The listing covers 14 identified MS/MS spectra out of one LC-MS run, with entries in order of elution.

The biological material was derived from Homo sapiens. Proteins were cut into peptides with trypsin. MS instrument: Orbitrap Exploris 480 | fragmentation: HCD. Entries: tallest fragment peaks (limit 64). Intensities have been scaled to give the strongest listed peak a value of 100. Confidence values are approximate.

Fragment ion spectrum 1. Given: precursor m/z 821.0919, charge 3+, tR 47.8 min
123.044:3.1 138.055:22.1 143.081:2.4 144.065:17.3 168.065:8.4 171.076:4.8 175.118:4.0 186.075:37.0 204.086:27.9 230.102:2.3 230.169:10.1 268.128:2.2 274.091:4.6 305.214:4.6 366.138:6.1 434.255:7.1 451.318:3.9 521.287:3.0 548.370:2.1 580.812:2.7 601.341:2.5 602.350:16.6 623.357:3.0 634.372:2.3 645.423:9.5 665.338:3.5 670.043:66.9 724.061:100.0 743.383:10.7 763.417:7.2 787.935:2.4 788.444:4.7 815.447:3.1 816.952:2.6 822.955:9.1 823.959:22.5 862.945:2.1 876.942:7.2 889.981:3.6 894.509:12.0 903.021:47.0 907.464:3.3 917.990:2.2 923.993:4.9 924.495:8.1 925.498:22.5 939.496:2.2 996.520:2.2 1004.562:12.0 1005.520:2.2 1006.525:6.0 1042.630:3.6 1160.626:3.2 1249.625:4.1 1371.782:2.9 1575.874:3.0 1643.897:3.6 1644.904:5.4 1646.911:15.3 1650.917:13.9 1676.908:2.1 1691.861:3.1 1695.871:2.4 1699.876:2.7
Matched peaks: HexNAc fragment 138.055; HexNAc fragment 144.065; HexNAc-2H2O 168.065; HexNAc-H2O 186.075; HexNAc 204.086; NeuAc-H2O 274.091; tag ion 305.214; HexHexNAc 366.138; b1 434.255; y1 451.318; b2 521.287; y2 548.370; b8++ 580.812; Y0+++ 602.350; b3 634.372; y3 645.423; Y1+++ 670.043; b4 763.417; Y0++ 903.021; b6 907.464; Y1++ 1004.562; y7 1042.630; b8 1160.626; y10 1371.782
Best match: [TMTpro]-ESLEGSPRPPK[TMTpro] with O-linked sugar of composition HexNAc1Hex1NeuAc1 (+656.228 Da); the site is not settled
Posterior probability: 90%
Neutral mass: 2460.254 Da

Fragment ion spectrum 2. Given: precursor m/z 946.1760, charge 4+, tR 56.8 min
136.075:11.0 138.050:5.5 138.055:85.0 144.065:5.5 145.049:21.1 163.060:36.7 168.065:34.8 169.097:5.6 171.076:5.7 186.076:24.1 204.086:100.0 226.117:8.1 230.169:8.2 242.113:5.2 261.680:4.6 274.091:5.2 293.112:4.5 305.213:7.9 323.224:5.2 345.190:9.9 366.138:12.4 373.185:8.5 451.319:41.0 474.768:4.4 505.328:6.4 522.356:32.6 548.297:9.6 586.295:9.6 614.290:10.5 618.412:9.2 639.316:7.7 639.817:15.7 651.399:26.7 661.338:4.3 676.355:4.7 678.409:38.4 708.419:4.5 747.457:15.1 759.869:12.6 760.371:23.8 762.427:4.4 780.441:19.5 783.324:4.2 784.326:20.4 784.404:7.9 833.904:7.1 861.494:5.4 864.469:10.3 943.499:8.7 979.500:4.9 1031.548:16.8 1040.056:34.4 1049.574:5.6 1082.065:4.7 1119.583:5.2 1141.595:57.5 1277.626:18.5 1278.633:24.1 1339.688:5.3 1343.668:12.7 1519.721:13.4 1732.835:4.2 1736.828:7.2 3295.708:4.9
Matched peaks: imm. Y 136.075; HexNAc fragment 138.055; HexNAc fragment 144.065; HexNAc-2H2O 168.065; HexNAc-H2O 186.076; HexNAc 204.086; y2++ 261.680; internal YE 293.112; tag ion 305.213; HexHexNAc 366.138; y1 451.319; b2 505.328; y2 522.356; b3 618.412; y3 651.399; b4 747.457; y4-H2O 762.427; y4 780.441; b5 861.494; y5 943.499; Y0++ 1040.056; b7 1049.574; b8-NH3 1119.583; Y1++ 1141.595
Best match: [TMTpro]-TVLEN[Glycan:HexNAc2Hex8]STSYEEAK[TMTpro]
Posterior probability: 90%
Modified residues: a TMTpro tag on the N-terminus, an N-glycan of composition HexNAc2Hex8 on N5 and a TMTpro tag on K13
Intensity explained: 56%
Neutral mass: 3780.675 Da
Order not fixed by the main ion series: T1-V2, S6-T7

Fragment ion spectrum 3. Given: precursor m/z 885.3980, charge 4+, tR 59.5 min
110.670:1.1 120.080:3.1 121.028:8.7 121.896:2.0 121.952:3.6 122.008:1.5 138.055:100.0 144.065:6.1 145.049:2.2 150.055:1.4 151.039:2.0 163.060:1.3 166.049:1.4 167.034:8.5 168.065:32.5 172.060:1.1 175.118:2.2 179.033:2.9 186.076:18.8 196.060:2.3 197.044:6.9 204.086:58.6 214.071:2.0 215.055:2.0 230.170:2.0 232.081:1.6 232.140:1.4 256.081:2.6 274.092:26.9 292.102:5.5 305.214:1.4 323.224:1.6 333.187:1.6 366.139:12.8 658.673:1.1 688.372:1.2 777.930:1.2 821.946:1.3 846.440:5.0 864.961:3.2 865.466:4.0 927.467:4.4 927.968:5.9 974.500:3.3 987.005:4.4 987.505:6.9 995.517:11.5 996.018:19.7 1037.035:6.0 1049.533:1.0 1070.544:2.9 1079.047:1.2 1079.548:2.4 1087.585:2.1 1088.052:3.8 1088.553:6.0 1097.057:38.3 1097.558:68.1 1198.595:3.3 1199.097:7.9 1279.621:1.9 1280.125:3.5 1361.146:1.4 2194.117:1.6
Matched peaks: imm. F 120.080; HexNAc fragment 138.055; HexNAc fragment 144.065; HexNAc-2H2O 168.065; y1 175.118; HexNAc-H2O 186.076; HexNAc 204.086; y2 232.140; NeuAc-H2O 274.092; NeuAc 292.102; tag ion 305.214; y3 333.187; HexHexNAc 366.139; y6 688.372; y8 846.440; y9 974.500; Y0++ 995.517; Y0++ M+1 996.018; y10 1087.585; Y1++ 1097.057; Y1++ M+1 1097.558; Y2++ 1198.595; Y2++ M+1 1199.097; Y3++ 1279.621; Y3++ M+1 1280.125
Best match: [TMTpro]-FN[Glycan:HexNAc3Hex4NeuAc1]SSYLQGTNQITGR
Posterior probability: 90%
Modified residues: a TMTpro tag on the N-terminus and an N-glycan of composition HexNAc3Hex4NeuAc1 on N2
Intensity explained: 79%
Neutral mass: 3537.563 Da
Order not fixed by the main ion series: F1-Y5, G8-T9, N10-I12

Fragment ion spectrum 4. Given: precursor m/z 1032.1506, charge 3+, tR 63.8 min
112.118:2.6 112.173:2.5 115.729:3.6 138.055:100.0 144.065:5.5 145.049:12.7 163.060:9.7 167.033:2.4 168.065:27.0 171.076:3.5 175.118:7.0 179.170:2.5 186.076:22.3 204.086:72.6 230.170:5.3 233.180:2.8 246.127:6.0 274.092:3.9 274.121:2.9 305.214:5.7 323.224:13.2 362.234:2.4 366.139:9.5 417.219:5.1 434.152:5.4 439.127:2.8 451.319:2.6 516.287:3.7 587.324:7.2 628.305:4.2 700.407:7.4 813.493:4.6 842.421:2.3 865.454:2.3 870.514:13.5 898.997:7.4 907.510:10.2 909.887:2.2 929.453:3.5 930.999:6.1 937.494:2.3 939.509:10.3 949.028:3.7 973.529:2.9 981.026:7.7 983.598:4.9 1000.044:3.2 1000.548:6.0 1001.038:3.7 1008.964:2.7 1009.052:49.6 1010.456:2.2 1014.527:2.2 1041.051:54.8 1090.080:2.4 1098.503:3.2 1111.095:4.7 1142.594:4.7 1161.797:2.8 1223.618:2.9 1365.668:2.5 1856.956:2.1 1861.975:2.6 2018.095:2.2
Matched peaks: HexNAc fragment 138.055; HexNAc fragment 144.065; HexNAc-2H2O 168.065; y1 175.118; HexNAc-H2O 186.076; HexNAc 204.086; tag ion 305.214; HexHexNAc 366.139; y3 417.219; y4 516.287; y5 587.324; y6 700.407; y7 813.493; y8 870.514; Y0++ 939.509; y9 983.598; Y1++ 1041.051; Y2++ 1142.594; Y3++ 1223.618
Best match: [TMTpro]-N[Glycan:HexNAc2Hex5]M[Oxidation]SNQLGLLAVNQR
Posterior probability: 90%
Modified residues: a TMTpro tag on the N-terminus, an N-glycan of composition HexNAc2Hex5 on N1 and oxidation on M2
Intensity explained: 61%
Neutral mass: 3093.430 Da
Order not fixed by the main ion series: N1-Q5, N12-Q13

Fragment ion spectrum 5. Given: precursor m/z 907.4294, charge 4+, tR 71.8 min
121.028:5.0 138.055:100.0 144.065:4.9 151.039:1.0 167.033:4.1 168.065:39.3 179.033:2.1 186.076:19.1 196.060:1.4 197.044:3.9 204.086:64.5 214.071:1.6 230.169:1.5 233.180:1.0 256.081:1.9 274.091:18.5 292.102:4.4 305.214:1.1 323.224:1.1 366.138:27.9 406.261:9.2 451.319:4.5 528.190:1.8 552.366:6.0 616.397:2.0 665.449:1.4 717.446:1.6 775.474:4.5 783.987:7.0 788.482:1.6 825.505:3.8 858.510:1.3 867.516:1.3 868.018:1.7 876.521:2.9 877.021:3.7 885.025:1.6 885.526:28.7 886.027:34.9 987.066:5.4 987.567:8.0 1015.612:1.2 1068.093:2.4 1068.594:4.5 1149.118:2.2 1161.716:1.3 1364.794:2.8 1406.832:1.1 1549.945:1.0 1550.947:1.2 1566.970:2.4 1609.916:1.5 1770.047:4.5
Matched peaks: HexNAc fragment 138.055; HexNAc fragment 144.065; HexNAc-2H2O 168.065; HexNAc-H2O 186.076; HexNAc 204.086; NeuAc-H2O 274.091; NeuAc 292.102; tag ion 305.214; HexHexNAc 366.138; b1 406.261; y1 451.319; Hex2HexNAc 528.190; y2 552.366; b3 616.397; y3 665.449; b4 717.446; Y0++ 783.987; b5 788.482; Y1++ 885.526; Y1++ M+1 886.027; Y2++ 987.066; Y2++ M+1 987.567; b7 1015.612; Y3++ 1068.093; Y3++ M+1 1068.594; Y4++ 1149.118; y8 1161.716; Y0 1566.970; Y1 1770.047
Best match: [TMTpro]-TPLTANITK[TMTpro] carrying about 2060 Da of N-glycan of unsettled composition
Posterior probability: 90%
Neutral mass: 3625.688 Da

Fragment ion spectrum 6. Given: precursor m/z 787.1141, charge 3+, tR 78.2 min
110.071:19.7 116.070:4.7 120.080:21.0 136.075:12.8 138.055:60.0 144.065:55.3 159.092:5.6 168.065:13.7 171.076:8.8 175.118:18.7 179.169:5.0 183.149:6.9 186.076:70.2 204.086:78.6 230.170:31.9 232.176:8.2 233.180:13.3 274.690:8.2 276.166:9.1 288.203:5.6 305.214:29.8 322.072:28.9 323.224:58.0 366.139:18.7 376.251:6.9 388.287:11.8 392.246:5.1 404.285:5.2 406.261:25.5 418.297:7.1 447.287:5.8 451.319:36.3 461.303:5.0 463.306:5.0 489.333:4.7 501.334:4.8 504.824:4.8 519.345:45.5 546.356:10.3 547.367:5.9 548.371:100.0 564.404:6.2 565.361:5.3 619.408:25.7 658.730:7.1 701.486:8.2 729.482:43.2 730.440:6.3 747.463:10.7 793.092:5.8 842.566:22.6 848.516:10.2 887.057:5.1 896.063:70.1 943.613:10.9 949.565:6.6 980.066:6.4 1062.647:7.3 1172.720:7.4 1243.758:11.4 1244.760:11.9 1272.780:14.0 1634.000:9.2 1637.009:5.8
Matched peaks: HexNAc fragment 138.055; HexNAc fragment 144.065; HexNAc-2H2O 168.065; HexNAc-H2O 186.076; HexNAc 204.086; y2++ 274.690; tag ion 305.214; HexHexNAc 366.139; b1 406.261; y1 451.319; b2-H2O 501.334; b2 519.345; y2 548.371; y3 619.408; a4 701.486; b4 729.482; y4-NH3 730.440; y4 747.463; b5 842.566; y5 848.516; Y0++ 896.063; b6 943.613; y6 949.565; y7 1062.647; b8 1172.720; b9 1243.758; b9 M+1 1244.760; y9 1272.780
Best match: [TMTpro]-TLPILTTQAPK[TMTpro] plus O-linked sugar of composition HexNAc2Hex1 (+568.212 Da), site not determined
Posterior probability: 90%
Neutral mass: 2358.320 Da

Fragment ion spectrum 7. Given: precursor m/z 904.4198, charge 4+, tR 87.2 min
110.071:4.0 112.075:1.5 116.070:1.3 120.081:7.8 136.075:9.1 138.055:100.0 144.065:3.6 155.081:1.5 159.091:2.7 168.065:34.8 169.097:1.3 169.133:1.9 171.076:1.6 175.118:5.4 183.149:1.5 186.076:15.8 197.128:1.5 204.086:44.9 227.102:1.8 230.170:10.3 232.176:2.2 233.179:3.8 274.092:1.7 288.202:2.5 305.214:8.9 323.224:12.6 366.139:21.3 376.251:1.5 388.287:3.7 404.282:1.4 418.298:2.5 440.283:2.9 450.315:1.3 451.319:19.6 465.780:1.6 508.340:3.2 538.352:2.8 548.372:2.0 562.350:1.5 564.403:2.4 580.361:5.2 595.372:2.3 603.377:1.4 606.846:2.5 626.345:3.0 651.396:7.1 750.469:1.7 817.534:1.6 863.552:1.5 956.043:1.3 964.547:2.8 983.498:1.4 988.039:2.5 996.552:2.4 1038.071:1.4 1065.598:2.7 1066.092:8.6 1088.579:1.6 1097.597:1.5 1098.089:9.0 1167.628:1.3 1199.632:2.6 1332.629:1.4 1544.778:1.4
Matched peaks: imm. F 120.081; HexNAc fragment 138.055; HexNAc fragment 144.065; HexNAc-2H2O 168.065; HexNAc-H2O 186.076; HexNAc 204.086; tag ion 305.214; HexHexNAc 366.139; y1 451.319; y2-H2O 562.350; y2 580.361; y8++ 606.846; y3 651.396; y4 750.469; y5 863.552; Y0++ 996.552; y7 1065.598; Y1++ 1098.089; Y2++ 1199.632
Best match: [TMTpro]-N[Glycan:HexNAc4Hex5]M[Oxidation]TLFSDLVAEK[TMTpro]
Posterior probability: 90%
Modified residues: a TMTpro tag on the N-terminus, an N-glycan of composition HexNAc4Hex5 on N1, oxidation on M2 and a TMTpro tag on K12
Intensity explained: 70%
Neutral mass: 3613.650 Da
Order not fixed by the main ion series: N1-L4, S6-D7

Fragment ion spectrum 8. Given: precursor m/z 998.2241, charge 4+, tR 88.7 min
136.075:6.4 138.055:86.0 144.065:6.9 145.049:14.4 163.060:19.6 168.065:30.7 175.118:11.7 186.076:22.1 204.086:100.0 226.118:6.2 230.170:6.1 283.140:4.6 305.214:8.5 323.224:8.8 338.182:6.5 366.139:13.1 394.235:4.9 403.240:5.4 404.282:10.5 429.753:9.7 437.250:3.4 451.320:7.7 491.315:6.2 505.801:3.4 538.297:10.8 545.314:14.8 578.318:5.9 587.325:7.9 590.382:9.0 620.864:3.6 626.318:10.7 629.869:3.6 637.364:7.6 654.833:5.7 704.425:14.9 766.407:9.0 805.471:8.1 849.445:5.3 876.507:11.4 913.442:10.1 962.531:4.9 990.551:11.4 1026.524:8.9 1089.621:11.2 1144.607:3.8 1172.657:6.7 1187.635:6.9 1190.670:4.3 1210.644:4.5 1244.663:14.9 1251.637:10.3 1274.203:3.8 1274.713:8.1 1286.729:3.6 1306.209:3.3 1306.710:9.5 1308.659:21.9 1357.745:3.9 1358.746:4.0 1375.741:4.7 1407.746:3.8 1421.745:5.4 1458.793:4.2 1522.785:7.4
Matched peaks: imm. Y 136.075; HexNAc fragment 138.055; HexNAc fragment 144.065; HexNAc-2H2O 168.065; y1 175.118; HexNAc-H2O 186.076; HexNAc 204.086; internal PQ 226.118; internal GPQ 283.140; tag ion 305.214; y2 338.182; HexHexNAc 366.139; b1 404.282; y3 437.250; b2 491.315; y4 538.297; b3 590.382; y10++ 626.318; y5 637.364; y11++ 654.833; b4 704.425; y6 766.407; b5 805.471; y7-CH4SO 849.445; b6 876.507; y7 913.442; y8-CH4SO 962.531; b7 990.551; y8 1026.524; b8 1089.621; b9-H2O 1172.657; y10-CH4SO 1187.635; b9 1190.670; y11-CH4SO 1244.663; y10 1251.637; b10-NH3 1286.729; Y0++ 1306.209; Y0++ M+1 1306.710; y11 1308.659; y12-CH4SO 1357.745; y12-CH4SO M+1 1358.746; Y1++ 1407.746; y12 1421.745; y13-CH4SO 1458.793; y13 1522.785
Best match: [TMTpro]-VSVNTAN[Glycan:HexNAc2Hex6]VTLGPQLM[Oxidation]EVTVYR
Posterior probability: 90%
Modified residues: a TMTpro tag on the N-terminus, an N-glycan of composition HexNAc2Hex6 on N7 and oxidation on M15
Intensity explained: 80%
Neutral mass: 3988.867 Da
Order not fixed by the main ion series: P12-Q13

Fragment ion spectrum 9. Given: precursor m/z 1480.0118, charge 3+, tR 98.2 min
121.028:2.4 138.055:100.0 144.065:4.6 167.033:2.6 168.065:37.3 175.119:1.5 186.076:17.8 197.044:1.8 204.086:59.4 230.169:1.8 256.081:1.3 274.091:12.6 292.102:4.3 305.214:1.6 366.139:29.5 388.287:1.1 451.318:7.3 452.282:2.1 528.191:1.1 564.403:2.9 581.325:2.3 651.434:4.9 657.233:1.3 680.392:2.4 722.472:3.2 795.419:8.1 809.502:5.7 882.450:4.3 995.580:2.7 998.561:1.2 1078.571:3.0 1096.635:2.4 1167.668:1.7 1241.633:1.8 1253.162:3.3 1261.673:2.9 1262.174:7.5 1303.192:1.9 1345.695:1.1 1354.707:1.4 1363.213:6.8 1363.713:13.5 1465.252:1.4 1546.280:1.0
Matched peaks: HexNAc fragment 138.055; HexNAc fragment 144.065; HexNAc-2H2O 168.065; HexNAc-H2O 186.076; HexNAc 204.086; NeuAc-H2O 274.091; NeuAc 292.102; tag ion 305.214; HexHexNAc 366.139; y1 451.318; b1 452.282; Hex2HexNAc 528.191; y2 564.403; b2 581.325; y3 651.434; HexHexNAcNeuAc 657.233; b3 680.392; y4 722.472; b4 795.419; y5 809.502; b5 882.450; y6 995.580; b7 1078.571; y7 1096.635; y8 1167.668; b8 1241.633; Y0++ 1261.673; Y0++ M+1 1262.174; Y1++ 1363.213; Y1++ M+1 1363.713
Best match: [TMTpro]-FEVDSPVYN[Glycan:HexNAc4Hex5NeuAc1]ATWSASLK[TMTpro] selected as M+2
Posterior probability: 90%
Modified residues: a TMTpro tag on the N-terminus, an N-glycan of composition HexNAc4Hex5NeuAc1 on N9 and a TMTpro tag on K17
Intensity explained: 94%
Neutral mass: 4437.014 Da (M+2 peak)
Order not fixed by the main ion series: P6-V7

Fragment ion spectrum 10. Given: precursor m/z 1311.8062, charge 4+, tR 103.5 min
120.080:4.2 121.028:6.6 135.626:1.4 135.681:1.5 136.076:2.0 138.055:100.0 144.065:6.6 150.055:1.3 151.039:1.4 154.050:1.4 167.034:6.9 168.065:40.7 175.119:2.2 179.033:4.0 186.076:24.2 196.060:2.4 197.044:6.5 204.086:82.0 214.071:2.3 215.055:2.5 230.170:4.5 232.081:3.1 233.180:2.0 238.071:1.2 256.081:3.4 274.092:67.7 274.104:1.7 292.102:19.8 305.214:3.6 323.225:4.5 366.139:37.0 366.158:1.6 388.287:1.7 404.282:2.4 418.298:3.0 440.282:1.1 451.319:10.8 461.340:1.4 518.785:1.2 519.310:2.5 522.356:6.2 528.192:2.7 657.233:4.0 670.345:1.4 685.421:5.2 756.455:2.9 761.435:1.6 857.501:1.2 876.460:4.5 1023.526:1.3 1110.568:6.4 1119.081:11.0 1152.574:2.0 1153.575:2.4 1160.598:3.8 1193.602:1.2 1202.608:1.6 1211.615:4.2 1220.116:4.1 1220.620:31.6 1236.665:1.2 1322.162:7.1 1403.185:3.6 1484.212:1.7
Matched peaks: imm. F 120.080; imm. Y 136.076; HexNAc fragment 138.055; HexNAc fragment 144.065; HexNAc-2H2O 168.065; HexNAc-H2O 186.076; HexNAc 204.086; NeuAc-H2O 274.092; NeuAc 292.102; tag ion 305.214; HexHexNAc 366.139; b1 404.282; y1 451.319; b2 519.310; y2 522.356; Hex2HexNAc 528.192; HexHexNAcNeuAc 657.233; y3 685.421; y4 756.455; b4 761.435; y5 857.501; b5 876.460; b6 1023.526; Y0++ 1119.081; b7 1152.574; b7 M+1 1153.575; Y1++ 1220.620; Y2++ 1322.162; Y3++ 1403.185; Y4++ 1484.212
Best match: [TMTpro]-VDLEDFENNTAYAK[TMTpro] with an N-glycan of about 3007 Da, composition not settled
Posterior probability: 90%
Neutral mass: 5243.196 Da

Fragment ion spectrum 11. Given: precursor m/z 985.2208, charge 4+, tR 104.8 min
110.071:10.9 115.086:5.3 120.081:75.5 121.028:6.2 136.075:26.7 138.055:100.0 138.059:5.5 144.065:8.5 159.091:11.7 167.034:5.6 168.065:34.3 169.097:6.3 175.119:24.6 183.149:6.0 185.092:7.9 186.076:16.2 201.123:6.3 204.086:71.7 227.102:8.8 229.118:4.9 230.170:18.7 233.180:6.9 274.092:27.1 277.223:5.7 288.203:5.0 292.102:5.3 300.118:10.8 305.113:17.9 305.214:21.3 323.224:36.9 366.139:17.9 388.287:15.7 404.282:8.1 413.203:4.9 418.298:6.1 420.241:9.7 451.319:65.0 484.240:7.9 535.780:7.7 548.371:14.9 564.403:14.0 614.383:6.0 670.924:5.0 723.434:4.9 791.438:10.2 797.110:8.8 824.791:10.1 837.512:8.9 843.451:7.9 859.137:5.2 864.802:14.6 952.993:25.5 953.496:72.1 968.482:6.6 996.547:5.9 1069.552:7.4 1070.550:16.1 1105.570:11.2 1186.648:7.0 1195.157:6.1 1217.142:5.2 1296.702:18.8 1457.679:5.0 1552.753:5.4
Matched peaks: imm. H 110.071; HexNAc fragment 138.055; HexNAc fragment 144.065; HexNAc-2H2O 168.065; HexNAc-H2O 186.076; internal SL 201.123; HexNAc 204.086; internal DI 229.118; NeuAc-H2O 274.092; NeuAc 292.102; tag ion 305.214; HexHexNAc 366.139; b1 420.241; y1 451.319; Y0+++ 797.110; Y1+++ 864.802; b7 1105.570; Y0++ 1195.157; Y1++ 1296.702
Best match: [TMTpro]-DLQSLEDILHQVEN[Glycan:HexNAc3Hex4NeuAc1]K[TMTpro]
Posterior probability: 90%
Modified residues: a TMTpro tag on the N-terminus, an N-glycan of composition HexNAc3Hex4NeuAc1 on N14 and a TMTpro tag on K15
Intensity explained: 44%
Neutral mass: 3936.854 Da
Order not fixed by the main ion series: L2-D7, I8-N14

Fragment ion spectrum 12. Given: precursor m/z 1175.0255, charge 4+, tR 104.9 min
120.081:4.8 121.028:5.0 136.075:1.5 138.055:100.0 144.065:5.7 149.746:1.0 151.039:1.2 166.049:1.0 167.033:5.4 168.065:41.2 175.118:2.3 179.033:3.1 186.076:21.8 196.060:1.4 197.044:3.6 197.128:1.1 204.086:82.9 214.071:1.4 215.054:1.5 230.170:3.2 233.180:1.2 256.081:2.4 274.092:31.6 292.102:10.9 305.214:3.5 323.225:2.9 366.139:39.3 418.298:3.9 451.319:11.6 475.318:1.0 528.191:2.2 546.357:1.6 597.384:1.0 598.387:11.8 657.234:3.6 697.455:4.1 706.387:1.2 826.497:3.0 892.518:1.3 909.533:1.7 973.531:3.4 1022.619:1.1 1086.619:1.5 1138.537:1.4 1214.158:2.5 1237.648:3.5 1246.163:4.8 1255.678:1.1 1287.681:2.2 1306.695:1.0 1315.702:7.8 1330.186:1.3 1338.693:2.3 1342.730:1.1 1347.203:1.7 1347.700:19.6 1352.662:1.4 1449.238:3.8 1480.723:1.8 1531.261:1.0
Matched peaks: imm. F 120.081; HexNAc fragment 138.055; HexNAc fragment 144.065; HexNAc-2H2O 168.065; HexNAc-H2O 186.076; HexNAc 204.086; NeuAc-H2O 274.092; NeuAc 292.102; tag ion 305.214; HexHexNAc 366.139; b1 418.298; y1 451.319; b2 475.318; Hex2HexNAc 528.191; b3 546.357; y2 598.387; HexHexNAcNeuAc 657.234; y3 697.455; b4 706.387; y4 826.497; y5-CH4SO 909.533; y5 973.531; y6-CH4SO 1022.619; y6 1086.619; Y0++ 1246.163; y8 1342.730; Y1++ 1347.700; Y2++ 1449.238
Best match: [TMTpro]-LGAC[Carbamidomethyl]N[Glycan:HexNAc4Hex5NeuAc2]DTLQQLM[Oxidation]EVFK[TMTpro] selected as M+1
Posterior probability: 90%
Modified residues: a TMTpro tag on the N-terminus, carbamidomethylation on C4, an N-glycan of composition HexNAc4Hex5NeuAc2 on N5, oxidation on M12 and a TMTpro tag on K16
Intensity explained: 86%
Neutral mass: 4696.073 Da (M+1 peak)
Order not fixed by the main ion series: N5-L8

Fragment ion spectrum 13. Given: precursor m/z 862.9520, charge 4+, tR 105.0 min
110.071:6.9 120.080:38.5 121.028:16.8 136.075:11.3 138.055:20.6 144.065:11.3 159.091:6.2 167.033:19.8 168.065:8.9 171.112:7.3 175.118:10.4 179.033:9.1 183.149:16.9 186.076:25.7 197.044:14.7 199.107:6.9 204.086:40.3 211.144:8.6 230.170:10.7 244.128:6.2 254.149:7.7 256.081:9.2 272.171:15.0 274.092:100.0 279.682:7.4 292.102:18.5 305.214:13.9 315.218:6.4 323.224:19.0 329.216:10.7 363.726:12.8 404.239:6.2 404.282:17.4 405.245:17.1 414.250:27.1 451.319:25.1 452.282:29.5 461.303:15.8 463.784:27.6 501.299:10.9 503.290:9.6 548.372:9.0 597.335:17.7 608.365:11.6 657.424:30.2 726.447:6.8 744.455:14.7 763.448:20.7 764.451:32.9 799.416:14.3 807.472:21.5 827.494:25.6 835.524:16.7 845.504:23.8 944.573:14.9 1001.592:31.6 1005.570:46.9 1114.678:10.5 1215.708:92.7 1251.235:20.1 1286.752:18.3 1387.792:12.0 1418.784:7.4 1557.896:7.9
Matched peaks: HexNAc fragment 138.055; HexNAc fragment 144.065; HexNAc-2H2O 168.065; internal GI 171.112; y1 175.118; internal PL-CO 183.149; HexNAc-H2O 186.076; internal PT 199.107; HexNAc 204.086; internal PL 211.144; internal GPV 254.149; y2 272.171; NeuAc-H2O 274.092; NeuAc 292.102; tag ion 305.214; y7++ 404.239; b1 404.282; b2 461.303; y9++ 503.290; y5 597.335; b4 657.424; b5-H2O 726.447; b5 744.455; y7 807.472; b6-H2O 827.494; b6 845.504; b7 944.573; b8 1001.592; y9 1005.570; b9 1114.678; Y0++ 1251.235; b11 1286.752; y13 1387.792; y15 1557.896
Best match: [TMTpro]-VGPVSTVGITAPLPTPLPVEPR plus O-linked sugar of composition HexNAc1Hex1NeuAc2 (+947.323 Da), site not determined
Posterior probability: 90%
Neutral mass: 3447.779 Da

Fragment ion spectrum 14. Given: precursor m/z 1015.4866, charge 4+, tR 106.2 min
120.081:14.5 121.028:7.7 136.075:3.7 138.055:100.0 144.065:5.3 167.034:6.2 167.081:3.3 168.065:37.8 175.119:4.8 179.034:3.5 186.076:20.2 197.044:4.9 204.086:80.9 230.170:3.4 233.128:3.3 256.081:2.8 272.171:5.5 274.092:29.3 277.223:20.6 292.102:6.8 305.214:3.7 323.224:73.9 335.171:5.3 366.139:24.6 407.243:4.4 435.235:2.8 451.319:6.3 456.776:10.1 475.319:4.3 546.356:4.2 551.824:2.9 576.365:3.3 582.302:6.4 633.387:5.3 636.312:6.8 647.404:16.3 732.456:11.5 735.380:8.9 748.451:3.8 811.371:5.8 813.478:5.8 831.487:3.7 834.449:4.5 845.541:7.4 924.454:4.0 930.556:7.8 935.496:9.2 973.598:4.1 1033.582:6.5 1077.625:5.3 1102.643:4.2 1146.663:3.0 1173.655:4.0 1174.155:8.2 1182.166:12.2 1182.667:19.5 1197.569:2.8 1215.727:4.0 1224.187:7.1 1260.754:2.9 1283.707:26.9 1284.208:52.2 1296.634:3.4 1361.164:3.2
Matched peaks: HexNAc fragment 138.055; HexNAc fragment 144.065; HexNAc-2H2O 168.065; y1 175.119; HexNAc-H2O 186.076; HexNAc 204.086; tag ion 305.214; HexHexNAc 366.139; b2 475.319; b3 546.356; b4 633.387; y5 636.312; b5 732.456; y6 735.380; y7 834.449; b6 845.541; y8 935.496; b7 973.598; b8 1102.643; Y0++ 1182.166; Y0++ M+1 1182.667; b9 1215.727; Y1++ 1283.707; Y1++ M+1 1284.208
Best match: [TMTpro]-GIASVLQELNVTVVTSLC[Carbamidomethyl]R, glycosylated (about 1696 Da of glycan, composition uncertain)
Posterior probability: 90%
Neutral mass: 4057.917 Da